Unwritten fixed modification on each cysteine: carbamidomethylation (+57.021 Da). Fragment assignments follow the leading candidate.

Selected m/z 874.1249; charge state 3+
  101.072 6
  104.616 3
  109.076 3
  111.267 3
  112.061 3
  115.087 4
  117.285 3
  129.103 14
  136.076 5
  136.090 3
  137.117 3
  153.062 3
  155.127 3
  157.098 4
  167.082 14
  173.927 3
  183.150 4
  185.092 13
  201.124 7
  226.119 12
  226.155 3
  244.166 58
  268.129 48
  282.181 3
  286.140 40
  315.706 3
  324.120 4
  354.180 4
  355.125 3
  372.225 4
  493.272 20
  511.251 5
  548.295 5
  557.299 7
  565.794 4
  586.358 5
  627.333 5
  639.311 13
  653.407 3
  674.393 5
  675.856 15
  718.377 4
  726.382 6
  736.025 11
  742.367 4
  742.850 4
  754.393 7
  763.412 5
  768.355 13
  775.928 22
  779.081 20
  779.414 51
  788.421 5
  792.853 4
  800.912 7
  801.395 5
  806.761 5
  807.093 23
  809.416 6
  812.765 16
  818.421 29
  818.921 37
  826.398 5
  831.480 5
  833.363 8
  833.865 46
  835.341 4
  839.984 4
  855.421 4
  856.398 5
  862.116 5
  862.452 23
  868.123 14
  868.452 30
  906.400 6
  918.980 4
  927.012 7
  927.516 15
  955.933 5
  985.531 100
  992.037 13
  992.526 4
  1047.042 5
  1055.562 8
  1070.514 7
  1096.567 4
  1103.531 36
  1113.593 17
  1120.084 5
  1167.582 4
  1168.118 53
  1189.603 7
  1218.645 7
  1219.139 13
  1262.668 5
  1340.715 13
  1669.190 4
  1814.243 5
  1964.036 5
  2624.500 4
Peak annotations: 244.166 (y2 +PK); 372.225 (y3 +Q); 586.358 (y5 +TI); 985.531 (y9); 493.272 (y9 2+); 1113.593 (y10 +Q); 557.299 (y10 2+); 1340.715 (y13 +GGI); 775.928 (y15 2+ +PL); 839.984 (y16 2+ +K); 927.012 (y18 2+ +SS); 1055.562 (y20 2+ +QE); 1168.118 (y22 2+ +PQ); 779.081 (y22 3+); 1218.645 (y23 2+ +T); 812.765 (y23 3+); 185.092 (b2 +PS); 286.140 (b3 +T); 511.251 (b5 +PQ); 639.311 (b6 +Q); 768.355 (b7 +E); 1070.514 (b10 +SSK); 754.393 (b15 2+); 818.421 (b16 2+ +Q); 129.103 (y1-H2O); 226.155 (y2-H2O); 1096.567 (y10-NH3); 548.295 (y10-H2O 2+); 1964.036 (y19-H2O); 1047.042 (y20-NH3 2+); 167.082 (b2-H2O); 268.129 (b3-H2O); 809.416 (b16-H2O 2+); 157.098 (a2); 868.123 (p-H2O 3+); 868.452 (p-NH3 3+); 226.119 (int. PQ); 354.180 (int. PQQ); 101.072 (immonium Q); 779.414 (y22 3+ M+1); 818.921 (b16 2+ M+1); 927.516 (y18 2+ M+1); 1219.139 (y23 2+ M+1)
Candidate sequences:
* PSTPQQESSKPLGGIQPSSQTIQPK	very strong, 99%
Modified residues: none
Elemental formula: C112H186N32O40
Bonds covered: 13 of 24
Protein: Cyclin-dependent kinase 13 (CDK13, Q14004)
Location: 1145-1169
Taxon: Homo sapiens
Precursor neutral mass: 2619.353 Da
Residues the ladder does not order: P1-S2, P4-Q5, P11-L12, G13-I15, P17-Q20, T21-I22, P24-K25

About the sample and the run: The sample analysed here came from Homo sapiens. Fragmentation technique: HCD.